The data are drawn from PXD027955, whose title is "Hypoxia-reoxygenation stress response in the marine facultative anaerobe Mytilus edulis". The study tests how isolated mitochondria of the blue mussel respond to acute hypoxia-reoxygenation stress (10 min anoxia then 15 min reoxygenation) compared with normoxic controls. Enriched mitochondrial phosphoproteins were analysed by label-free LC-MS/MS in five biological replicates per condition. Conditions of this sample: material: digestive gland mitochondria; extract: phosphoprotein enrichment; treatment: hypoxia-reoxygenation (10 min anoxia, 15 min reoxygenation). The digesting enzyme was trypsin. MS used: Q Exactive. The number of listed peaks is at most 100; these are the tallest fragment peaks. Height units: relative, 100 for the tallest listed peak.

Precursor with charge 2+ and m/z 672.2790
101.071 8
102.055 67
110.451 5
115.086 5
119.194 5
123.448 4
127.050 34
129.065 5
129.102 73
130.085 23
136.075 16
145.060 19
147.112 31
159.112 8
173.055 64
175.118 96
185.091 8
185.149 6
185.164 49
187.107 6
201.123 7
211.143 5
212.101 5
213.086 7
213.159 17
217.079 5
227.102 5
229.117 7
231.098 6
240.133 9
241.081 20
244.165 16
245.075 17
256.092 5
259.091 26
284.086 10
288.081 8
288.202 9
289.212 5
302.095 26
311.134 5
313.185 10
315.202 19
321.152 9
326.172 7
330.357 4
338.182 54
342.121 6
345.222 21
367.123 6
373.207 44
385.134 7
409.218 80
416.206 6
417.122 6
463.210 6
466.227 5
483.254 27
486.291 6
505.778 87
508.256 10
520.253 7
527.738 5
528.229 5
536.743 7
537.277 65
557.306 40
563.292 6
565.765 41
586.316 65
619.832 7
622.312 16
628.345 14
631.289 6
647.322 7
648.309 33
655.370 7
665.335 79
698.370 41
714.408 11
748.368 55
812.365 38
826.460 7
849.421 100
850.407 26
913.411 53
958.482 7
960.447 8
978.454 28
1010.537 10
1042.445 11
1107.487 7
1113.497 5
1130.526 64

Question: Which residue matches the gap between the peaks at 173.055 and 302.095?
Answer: That is a gap of 129.040, so it matches glutamate (E) (residue mass 129.043).

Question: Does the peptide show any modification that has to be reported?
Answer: Yes, the following: oxidation on M6.

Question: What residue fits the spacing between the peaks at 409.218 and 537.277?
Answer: Gap 128.059: glutamine (Q), residue mass 128.059.

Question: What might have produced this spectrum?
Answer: GDEETM(ox)QQAYR
Estimated probability: 0.99

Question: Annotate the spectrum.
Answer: imm. Q 101.071; imm. E 102.055; imm. Y 136.075; a2 145.060; b2 173.055; y1 175.118; b3-H2O 284.086; b3 302.095; y2-NH3 321.152; y2 338.182; y3 409.218; y4-NH3 520.253; y4 537.277; y5-NH3 648.309; y5 665.335; y6-CH4SO 748.368; y6 812.365; y7-CH4SO 849.421; y7 913.411; y8-CH4SO 978.454; y8 1042.445

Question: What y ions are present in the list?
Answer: y1, y2, y3, y4, y5, y6, y7 and y8.

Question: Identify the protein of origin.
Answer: GlmS (MEDL_32491, A0A8S3SLR8), residues 101 to 111.